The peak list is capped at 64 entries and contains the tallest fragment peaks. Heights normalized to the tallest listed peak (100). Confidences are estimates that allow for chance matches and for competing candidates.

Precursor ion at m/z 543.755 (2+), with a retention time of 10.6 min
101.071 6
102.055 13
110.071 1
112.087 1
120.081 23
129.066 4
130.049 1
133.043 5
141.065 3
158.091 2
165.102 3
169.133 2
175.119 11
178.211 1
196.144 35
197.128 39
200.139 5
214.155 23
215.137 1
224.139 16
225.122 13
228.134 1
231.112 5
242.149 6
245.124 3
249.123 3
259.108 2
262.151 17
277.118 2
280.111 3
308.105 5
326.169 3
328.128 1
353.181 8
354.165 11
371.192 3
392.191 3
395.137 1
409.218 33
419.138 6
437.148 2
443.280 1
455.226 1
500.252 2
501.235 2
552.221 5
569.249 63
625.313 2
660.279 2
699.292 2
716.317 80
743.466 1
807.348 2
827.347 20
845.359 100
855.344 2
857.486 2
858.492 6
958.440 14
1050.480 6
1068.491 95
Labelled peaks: y1 +R at 175.119; y2 +S at 262.151; y3 +F at 409.218; y4 +C[+57.0215] at 569.249; y5 +F at 716.317; y6 +E at 845.359; y7 +L at 958.440; b2 +QL at 242.149; b3 +E at 371.192; y1-NH3 at 158.091; y2-NH3 at 245.124; y3-NH3 at 392.191; y4-NH3 at 552.221; y5-NH3 at 699.292; y6-H2O at 827.347; b2-H2O at 224.139; b2-NH3 at 225.122; b3-H2O at 353.181; b3-NH3 at 354.165; b4-H2O at 500.252; b4-NH3 at 501.235; b5-H2O at 660.279; b6-H2O at 807.348; a1 at 101.071; a2 at 214.155; internal EF-CO at 249.123; internal EF-H2O at 259.108; internal EF at 277.118; internal FC[+57.0215]-CO at 280.111; internal FC[+57.0215] at 308.105; internal C[+57.0215]FS at 395.137; internal EFC[+57.0215]-H2O at 419.138; internal EFC[+57.0215] at 437.148; imm E at 102.055; imm R-NH3 at 112.087; imm F at 120.081; imm C(cam) at 133.043
Possible sequences: {"QLEFC[+57.0215]FSR": 0.99}
Modified residues: carbamidomethylation on C5
Monoisotopic mass: 1085.4964 Da
Intensity explained: 70%
Backbone bonds with an ion: 7 of 7
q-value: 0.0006
Precursor neutral mass: 1085.495 Da

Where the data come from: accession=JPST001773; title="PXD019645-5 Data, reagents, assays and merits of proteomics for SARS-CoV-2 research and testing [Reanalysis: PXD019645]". Proteins were digested with trypsin. Data acquired on Orbitrap Fusion Lumos.